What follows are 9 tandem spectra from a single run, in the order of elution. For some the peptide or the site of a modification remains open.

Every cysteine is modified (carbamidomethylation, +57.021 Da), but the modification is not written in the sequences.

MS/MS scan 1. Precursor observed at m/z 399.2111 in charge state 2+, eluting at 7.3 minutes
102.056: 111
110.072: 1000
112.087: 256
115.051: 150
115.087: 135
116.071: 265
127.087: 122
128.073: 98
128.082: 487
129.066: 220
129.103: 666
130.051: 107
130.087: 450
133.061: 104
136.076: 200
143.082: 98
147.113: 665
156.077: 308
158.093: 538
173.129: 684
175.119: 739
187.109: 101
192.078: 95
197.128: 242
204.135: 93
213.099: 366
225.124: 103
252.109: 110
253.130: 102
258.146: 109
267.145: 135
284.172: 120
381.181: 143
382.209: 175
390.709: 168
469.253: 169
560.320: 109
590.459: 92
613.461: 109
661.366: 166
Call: unidentified
Neutral mass: 796.408 Da

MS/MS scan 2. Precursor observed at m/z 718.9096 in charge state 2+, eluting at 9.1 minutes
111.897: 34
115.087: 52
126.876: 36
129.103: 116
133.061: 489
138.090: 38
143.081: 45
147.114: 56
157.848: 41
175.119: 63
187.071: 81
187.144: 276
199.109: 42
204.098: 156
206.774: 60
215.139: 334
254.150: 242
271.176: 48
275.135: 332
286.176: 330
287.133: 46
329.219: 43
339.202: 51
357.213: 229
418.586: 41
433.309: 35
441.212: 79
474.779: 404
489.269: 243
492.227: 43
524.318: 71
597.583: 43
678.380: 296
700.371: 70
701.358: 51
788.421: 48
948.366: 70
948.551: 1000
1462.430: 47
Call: unassigned
Neutral mass: 1435.805 Da

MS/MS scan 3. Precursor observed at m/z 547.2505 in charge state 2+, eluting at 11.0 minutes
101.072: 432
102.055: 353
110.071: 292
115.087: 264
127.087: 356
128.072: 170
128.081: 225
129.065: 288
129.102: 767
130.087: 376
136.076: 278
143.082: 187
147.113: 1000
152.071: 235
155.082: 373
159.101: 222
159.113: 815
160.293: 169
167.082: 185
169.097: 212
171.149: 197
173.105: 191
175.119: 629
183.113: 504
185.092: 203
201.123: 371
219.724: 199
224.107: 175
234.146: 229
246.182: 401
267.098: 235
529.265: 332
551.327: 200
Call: no peptide assigned
Neutral mass: 1092.486 Da

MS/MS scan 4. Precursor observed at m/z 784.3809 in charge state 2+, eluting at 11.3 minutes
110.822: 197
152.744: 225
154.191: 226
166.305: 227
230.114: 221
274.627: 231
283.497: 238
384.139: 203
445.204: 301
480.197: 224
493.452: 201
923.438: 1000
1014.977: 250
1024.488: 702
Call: SQSAAVTPSSTTSSTR
Match probability: 60%
Neutral mass: 1566.747 Da
Explained peaks: 230.114 -> internal SAA; 445.204 -> b_5; 923.438 -> y_9; 1024.488 -> y_10

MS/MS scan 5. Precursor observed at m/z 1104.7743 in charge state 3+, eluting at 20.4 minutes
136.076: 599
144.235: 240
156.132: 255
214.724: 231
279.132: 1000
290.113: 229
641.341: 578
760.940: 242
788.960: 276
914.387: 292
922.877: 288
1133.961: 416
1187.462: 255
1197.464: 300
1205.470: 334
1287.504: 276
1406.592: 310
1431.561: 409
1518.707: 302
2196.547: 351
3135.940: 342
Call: no reliable match
Neutral mass: 3311.301 Da

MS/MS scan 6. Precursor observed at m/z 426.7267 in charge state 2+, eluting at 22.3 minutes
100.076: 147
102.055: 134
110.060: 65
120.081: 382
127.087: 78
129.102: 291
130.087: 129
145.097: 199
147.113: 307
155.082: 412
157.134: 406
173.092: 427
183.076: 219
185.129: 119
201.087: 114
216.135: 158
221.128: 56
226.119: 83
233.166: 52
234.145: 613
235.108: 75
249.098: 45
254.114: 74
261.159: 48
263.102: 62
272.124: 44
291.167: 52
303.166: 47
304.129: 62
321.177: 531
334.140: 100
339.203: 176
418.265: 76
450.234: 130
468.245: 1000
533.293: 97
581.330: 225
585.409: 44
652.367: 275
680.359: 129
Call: not identified
Neutral mass: 851.439 Da

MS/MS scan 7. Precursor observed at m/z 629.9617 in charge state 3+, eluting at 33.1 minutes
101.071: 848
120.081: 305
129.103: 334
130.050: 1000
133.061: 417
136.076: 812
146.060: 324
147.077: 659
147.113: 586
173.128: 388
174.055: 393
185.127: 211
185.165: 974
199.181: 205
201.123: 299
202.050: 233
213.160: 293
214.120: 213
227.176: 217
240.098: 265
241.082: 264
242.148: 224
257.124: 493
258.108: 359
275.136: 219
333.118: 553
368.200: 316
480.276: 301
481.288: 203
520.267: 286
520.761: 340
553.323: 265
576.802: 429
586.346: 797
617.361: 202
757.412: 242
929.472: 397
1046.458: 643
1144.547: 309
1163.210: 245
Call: not identified
Neutral mass: 1886.863 Da

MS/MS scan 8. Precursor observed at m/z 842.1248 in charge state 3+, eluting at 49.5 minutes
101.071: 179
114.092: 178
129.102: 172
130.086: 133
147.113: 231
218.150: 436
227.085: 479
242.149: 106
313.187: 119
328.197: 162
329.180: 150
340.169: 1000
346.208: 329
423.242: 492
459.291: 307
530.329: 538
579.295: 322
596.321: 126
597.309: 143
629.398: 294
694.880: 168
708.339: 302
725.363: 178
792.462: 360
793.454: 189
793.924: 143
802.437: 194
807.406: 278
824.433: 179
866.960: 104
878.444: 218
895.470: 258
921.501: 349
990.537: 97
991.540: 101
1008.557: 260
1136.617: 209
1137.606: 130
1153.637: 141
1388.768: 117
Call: not identified
Neutral mass: 2523.353 Da

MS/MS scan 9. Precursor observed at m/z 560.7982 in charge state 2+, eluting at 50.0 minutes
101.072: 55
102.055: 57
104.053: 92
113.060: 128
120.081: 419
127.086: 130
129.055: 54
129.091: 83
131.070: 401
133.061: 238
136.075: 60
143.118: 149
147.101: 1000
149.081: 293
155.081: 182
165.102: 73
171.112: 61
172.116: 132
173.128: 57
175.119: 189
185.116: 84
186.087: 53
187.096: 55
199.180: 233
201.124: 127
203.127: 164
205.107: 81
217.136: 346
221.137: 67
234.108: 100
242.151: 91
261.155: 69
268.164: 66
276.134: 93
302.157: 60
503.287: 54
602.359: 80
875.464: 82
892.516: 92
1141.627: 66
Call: none found
Neutral mass: 1119.582 Da

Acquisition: The sample was prepared from Homo sapiens. Sample details: strain: HCT116 (prey membrane proteins); material: streptavidin pull-down eluate; genotype: wild type F. nucleatum bait; treatment: bait: biotinylated F. nucleatum membrane proteins. Proteins were digested with trypsin. Fragmentation: HCD; instrument: Q Exactive HF.